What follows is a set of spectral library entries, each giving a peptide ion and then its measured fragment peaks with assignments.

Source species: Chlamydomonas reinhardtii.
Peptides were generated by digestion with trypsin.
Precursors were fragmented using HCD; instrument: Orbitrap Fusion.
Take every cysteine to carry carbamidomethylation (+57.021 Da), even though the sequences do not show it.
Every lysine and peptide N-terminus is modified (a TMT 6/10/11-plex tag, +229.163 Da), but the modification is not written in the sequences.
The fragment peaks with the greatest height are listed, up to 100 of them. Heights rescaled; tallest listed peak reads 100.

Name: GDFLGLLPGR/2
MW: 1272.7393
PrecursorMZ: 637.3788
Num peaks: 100
112.08 9
120.08 30 immonium F
136.08 34
173.09 8
173.13 7
173.46 30
173.48 23
175.12 35 y1
176.16 9
187.14 9
201.12 8
230.08 7
230.17 55 whole tag
237.22 7
248.18 12
312.17 28 y3-17
329.19 17 y3
343.25 10
374.26 12
375.21 7
376.28 46
397.21 7
401.22 7
402.22 23 b2
447.31 7
456.34 15
458.17 7
473.33 12
486.17 23
498.83 12
502.32 35
504.33 21
505.32 11
541.32 10
544.37 18
545.36 59
549.29 11 b3
550.80 7
555.82 7
560.36 9
578.83 20
586.42 8
588.89 81
599.25 25
602.01 10
602.34 15
612.39 7 y6
613.37 7
628.43 7
628.87 7 precursor-17^2+
631.36 47
633.38 11
634.37 11 a4
635.38 11
652.30 9
655.44 7
658.40 24
662.37 9 b4
669.37 9
671.40 31
672.39 10
673.39 15
691.92 7
709.45 8
719.40 31 b5
745.43 9
763.33 7
769.43 7
786.48 10
804.48 13 a6
805.46 10
806.44 7
816.48 12
832.47 48 b6
834.46 45
840.51 7
845.50 10
862.39 8
866.47 7
872.53 33 y8
913.54 8
915.52 20
925.51 17
933.53 20
943.53 11
945.56 51 b7
976.53 11
1009.47 7
1028.61 12
1044.59 17
1045.58 11
1064.60 8
1098.61 7
1099.62 17 b9
1101.61 7
1116.62 100
1119.63 75
1121.60 7
1126.56 7
1147.60 7
Certainty: 98%

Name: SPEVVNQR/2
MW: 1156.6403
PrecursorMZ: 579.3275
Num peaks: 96
101.07 4 immonium Q
102.05 2 immonium E
102.83 2
104.45 2
107.97 2
112.09 5 immonium R-17
113.09 2
115.12 2
158.09 7 y1-17
167.05 2
173.15 7
173.46 12
173.48 21
175.10 3
175.12 34 y1
175.44 2
176.16 8
186.15 5
194.82 4
197.79 2
230.17 71 whole tag
248.18 11
255.14 8
256.71 5
275.76 4
286.15 7 y2-17
287.19 9
289.21 15 a1
301.14 33
301.21 6
303.18 7 y2
303.22 15
312.17 6
317.20 40 b1
326.17 6 int PEV
331.22 28
376.28 14
399.20 5
400.19 10 y3-17
414.29 5
417.22 5 y3
421.24 5 y7^2+
424.01 4
479.31 11
484.26 4
489.36 4
493.26 6
515.34 33
525.77 5
526.77 5
528.28 4
543.30 23 b3
547.31 9
547.81 6
548.30 11
557.32 16
558.33 6
561.34 6
561.77 5
564.32 8
570.32 14 precursor-18^2+
570.83 21
571.32 10
614.37 12 a4
615.36 18 y5
641.38 5
642.37 37 b4
645.37 5
656.34 5
671.38 10
736.38 6
741.43 27 b5
790.46 5
825.99 4
827.44 57
829.45 13
830.47 6
841.45 62 y7
855.48 11 b6
858.46 4
878.17 4
885.42 5
886.48 5
909.44 5
928.49 33
955.54 6
982.51 8
983.52 20
984.51 14
1000.52 96
1002.54 92
1003.53 100
1005.53 16
1006.54 7
1033.50 4
1074.36 5
Certainty: 98%

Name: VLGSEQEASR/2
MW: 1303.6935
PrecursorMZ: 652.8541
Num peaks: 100
102.05 3 immonium E
108.49 2
112.09 4 immonium R-17
116.07 2
158.09 7 y1-17
159.08 2 int AS
163.21 3
163.22 2
173.15 5
173.47 7
175.12 26 y1
176.16 3
186.15 3
229.17 2
230.17 49 whole tag
241.08 2
245.12 11 y2-17
245.18 2
248.18 2
258.11 3 int EQ
262.15 4 y2
289.16 5
298.15 2
301.24 30 a1
315.18 2 y3-18
316.16 6 y3-17
329.24 49 b1
333.19 25 y3
349.21 5
358.21 4
376.28 4
413.24 2
414.33 3 a2
422.24 3
442.32 24 b2
462.23 3 y4
486.77 6
499.34 11 b3
558.38 2 a4
568.36 2 b4-18
572.28 3 y5-18
573.27 2 y5-17
586.38 15 b4
590.29 21 y5
603.81 2
604.30 3
620.86 2
621.36 3
622.82 3
623.34 3
628.84 3
630.36 3
630.86 5
631.35 2
631.85 7
634.84 3
637.85 6
643.34 3
643.85 39 precursor-18^2+
644.84 4
687.43 7 a5
697.42 3 b5-18
715.42 37 b5
719.33 5 y6
732.44 3
799.41 2
806.36 9 y7
815.49 4
816.48 2
843.48 25 b6
846.37 2
863.39 49 y8
929.40 2
944.53 7 a7
945.51 3
946.44 2
954.51 2 b7-18
955.50 4 b7-17
956.48 2
958.48 4
959.45 4 y9-17
971.53 2
972.52 38 b7
976.47 93 y9
1015.48 3
1017.57 2
1026.54 2 b8-17
1043.56 18 b8
1075.54 30
1102.58 3
1112.57 2
1129.56 6
1130.58 16 b9
1132.57 11
1146.59 2
1147.27 2
1147.58 85
1149.59 69
1150.28 2
1150.59 100
Certainty: 99%

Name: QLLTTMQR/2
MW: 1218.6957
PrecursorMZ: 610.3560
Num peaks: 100
101.07 1 immonium Q
104.05 6 immonium M
112.09 3 immonium R-17
116.07 2
118.06 2
118.29 3
118.40 2
152.58 2
154.06 1
157.11 1 y1-18
158.09 5 y1-17
167.06 2
173.15 4
173.47 2
173.48 1
175.12 34 y1
176.16 2
186.15 2
188.16 2
205.10 1 int TM-28
221.09 2
226.12 1
230.17 30 whole tag
233.09 1 int TM
239.10 6
247.20 3
251.11 1
260.11 3 int MQ
268.14 5 y4^2+
269.12 5
285.01 4
286.15 12 y2-17
299.06 7
303.18 4 y2
330.23 12 a1
334.22 2
343.23 1
355.07 28
357.23 2
358.23 35 b1
373.08 2
375.74 4
376.28 3
384.75 8
400.17 5
415.04 2
417.19 6 y3-17
419.00 3
434.22 3 y3
443.32 5 a2
462.21 1 int TTMQ
471.31 25 b2
473.33 1
501.21 2
518.24 3 y4-17
535.27 6 y4
556.41 2 a3
576.37 1
579.34 2
584.40 26 b3
587.84 2
588.34 25
601.35 14 precursor-18^2+
601.85 23 precursor-17^2+
619.29 2 y5-17
634.38 1
636.32 14 y5
641.42 4
657.45 1 a4
667.44 6 b4-18
684.44 1
685.45 22 b4
705.40 2
731.39 1 y6-18
742.47 6
749.40 23 y6
758.50 3 a5
768.49 17 b5-18
785.50 2
786.50 32 b5
818.46 2
845.47 2
862.48 40 y7
873.52 3
889.54 5 a6
890.53 1
899.52 8 b6-18
917.54 16 b6
934.56 4
973.52 3
990.54 18
1017.61 3
1018.56 4
1020.56 6
1044.58 4
1045.59 15 b7
1047.57 8
1062.58 67
1064.59 100
1093.59 2
Certainty: 99%

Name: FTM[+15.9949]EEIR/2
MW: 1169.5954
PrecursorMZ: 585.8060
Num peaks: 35
158.09 1 y1-17
175.12 6 y1
230.17 4 whole tag
271.18 2 y2-17
288.20 15 y2
349.24 2 a1
350.25 3
377.24 2 b1
394.27 2
417.25 2 y3
450.29 2 a2
478.29 1 b2
510.79 4
531.80 1
544.80 1
553.31 4
553.81 100 precursor-64^2+
561.33 1 b3-64
576.80 2 precursor-18^2+
578.29 3
603.31 7
687.33 3
690.37 5 b4-64
730.38 2 y6-64
754.37 2 b4
791.42 3
819.41 13 b5-64
877.44 2
883.41 4 b5
932.49 2 b6-64
949.48 4
951.49 5
952.49 10
1015.49 1
1016.49 2
Certainty: 99%